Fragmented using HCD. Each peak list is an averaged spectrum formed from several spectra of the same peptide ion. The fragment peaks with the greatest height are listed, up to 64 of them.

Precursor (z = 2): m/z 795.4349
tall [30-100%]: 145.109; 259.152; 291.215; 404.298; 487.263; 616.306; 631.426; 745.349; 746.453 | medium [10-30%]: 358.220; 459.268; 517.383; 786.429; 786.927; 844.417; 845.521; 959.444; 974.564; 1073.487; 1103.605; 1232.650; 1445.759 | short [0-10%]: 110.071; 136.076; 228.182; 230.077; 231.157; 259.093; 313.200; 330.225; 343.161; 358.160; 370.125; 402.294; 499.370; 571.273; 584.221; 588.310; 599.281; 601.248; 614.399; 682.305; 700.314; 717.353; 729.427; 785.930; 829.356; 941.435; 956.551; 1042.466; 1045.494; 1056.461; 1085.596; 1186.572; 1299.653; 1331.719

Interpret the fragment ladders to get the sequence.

Precursor: m/z 795.4349; charge: 2+; neutral mass: 1588.855 Da.

y ladder (C-terminus first), start = water + proton (19.018):
y1 291.215: +272.197 = K(+144.10)
y2 404.298: +113.083 = L/I
y3 517.383: +113.085 = L/I
y4 631.426: +114.043 = N
y5 746.453: +115.027 = D
y6 845.521: +99.068 = V
y7 974.564: +129.043 = E
y8 1103.605: +129.041 = E
y9 1232.650: +129.045 = E
y10 1331.719: +99.069 = V
Last y ion to MH+: 258.14 = N with the terminal +144.10

Reading from the N-terminal end, the b series starts at a proton (1.007):
b1 259.152: +258.145 = N with the terminal +144.10
b2 358.220: +99.068 = V
b3 487.263: +129.043 = E
b4 616.306: +129.043 = E
b5 745.349: +129.043 = E
b6 844.417: +99.068 = V
b7 959.444: +115.027 = D
b8 1073.487: +114.043 = N
b9 1186.572: +113.085 = L/I
b10 1299.653: +113.081 = L/I
Step from the final b ion to the whole peptide (MH+ - H2O): 272.20 = K(+144.10)

[+144.1021]-NVEEEVDNILK[+144.1021] matches; calculated mass 1588.855 Da. The masses do not tell L from I, so that choice is not read from the ladders.

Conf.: 99%
Annotated peaks: 145.109 (whole tag); 230.077 (internal DN); 231.157 (a1); 259.093 (internal EE); 259.152 (b1); 291.215 (y1); 330.225 (a2); 343.161 (internal DNI); 358.160 (internal VEE); 358.220 (b2); 404.298 (y2); 459.268 (a3); 487.263 (b3); 499.370 (y3-H2O); 517.383 (y3); 588.310 (a4); 599.281 (b4-NH3); 614.399 (y4-NH3); 616.306 (b4); 631.426 (y4); 717.353 (a5); 729.427 (y5-NH3); 745.349 (b5); 746.453 (y5); 786.429 (parent-H2O++); 786.927 (parent-NH3++); 844.417 (b6); 845.521 (y6); 941.435 (b7-H2O); 956.551 (y7-H2O); 959.444 (b7); 974.564 (y7); 1045.494 (a8); 1056.461 (b8-NH3); 1073.487 (b8); 1085.596 (y8-H2O); 1103.605 (y8); 1186.572 (b9); 1232.650 (y9); 1299.653 (b10); 1331.719 (y10)